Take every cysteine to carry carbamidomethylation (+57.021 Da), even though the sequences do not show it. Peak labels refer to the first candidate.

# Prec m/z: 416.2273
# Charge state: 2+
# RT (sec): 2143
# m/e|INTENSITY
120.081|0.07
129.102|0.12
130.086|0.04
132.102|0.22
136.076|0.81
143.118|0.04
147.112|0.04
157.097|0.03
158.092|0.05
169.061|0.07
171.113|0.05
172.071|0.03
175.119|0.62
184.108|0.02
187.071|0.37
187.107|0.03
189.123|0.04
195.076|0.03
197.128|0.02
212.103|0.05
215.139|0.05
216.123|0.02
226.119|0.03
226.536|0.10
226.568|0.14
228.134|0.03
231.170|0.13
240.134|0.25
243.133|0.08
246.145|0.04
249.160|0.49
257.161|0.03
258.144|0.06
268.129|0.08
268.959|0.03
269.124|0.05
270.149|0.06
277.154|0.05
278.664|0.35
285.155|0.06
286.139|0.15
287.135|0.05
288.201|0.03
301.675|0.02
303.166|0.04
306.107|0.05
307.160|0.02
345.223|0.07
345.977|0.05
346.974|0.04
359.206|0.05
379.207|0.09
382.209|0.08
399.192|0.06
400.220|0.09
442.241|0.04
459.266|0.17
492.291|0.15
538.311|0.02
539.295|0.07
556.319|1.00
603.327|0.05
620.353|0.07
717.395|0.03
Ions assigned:
175.119 → y1+
379.207 → y3+
492.291 → y4+
620.353 → y5+
717.395 → y6+
359.206 → y6++
212.103 → b2+
158.092 → y1-NH3+
603.327 → y5-NH3+
195.076 → b2-NH3+
184.108 → a2+
120.081 → immonium F
Candidates:
1) NPQLGFR (high, 95%)
Modified residues: none; Elemental formula: C37H58N12O10; Monoisotopic mass: 830.4399 Da; Mass error: +0.2 ppm; Organism: Fervidobacterium pennivorans

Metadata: Material from Fervidobacterium pennivorans DSM 9078 was analysed. Sample details: strain: DSM 9078; genome: CP003260. The sample was digested using trypsin. Spectra from Orbitrap Exploris 480.